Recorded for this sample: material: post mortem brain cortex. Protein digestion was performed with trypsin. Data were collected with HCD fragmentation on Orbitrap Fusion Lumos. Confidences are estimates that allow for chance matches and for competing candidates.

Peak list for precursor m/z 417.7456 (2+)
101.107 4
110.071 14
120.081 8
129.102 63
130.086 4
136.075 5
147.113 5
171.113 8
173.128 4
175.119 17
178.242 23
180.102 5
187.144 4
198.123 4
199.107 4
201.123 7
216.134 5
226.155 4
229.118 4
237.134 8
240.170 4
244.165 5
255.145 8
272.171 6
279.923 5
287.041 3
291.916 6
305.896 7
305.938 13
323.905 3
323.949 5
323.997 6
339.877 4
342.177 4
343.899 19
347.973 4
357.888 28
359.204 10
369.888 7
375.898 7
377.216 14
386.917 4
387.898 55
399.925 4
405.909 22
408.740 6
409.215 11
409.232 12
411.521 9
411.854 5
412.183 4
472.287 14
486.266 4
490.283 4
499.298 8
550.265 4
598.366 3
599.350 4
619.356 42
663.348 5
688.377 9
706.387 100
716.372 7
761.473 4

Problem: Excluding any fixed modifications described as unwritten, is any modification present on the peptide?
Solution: Negative.

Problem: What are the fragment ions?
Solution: y1 +R 175.119, y2 +P 272.171, y3 +S 359.204, y4 +L 472.287, y5 +F 619.356, y6 +S 706.387, b2 +KS 216.134, y2-17 255.145, y3-17 342.177, y6-18 688.377, b2-18 198.123, b2-17 199.107, a1 101.107, precursor-18^2 408.740, precursor-17^2 409.232, immonium F 120.081

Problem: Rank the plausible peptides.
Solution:
1. KSFLSPR (99%)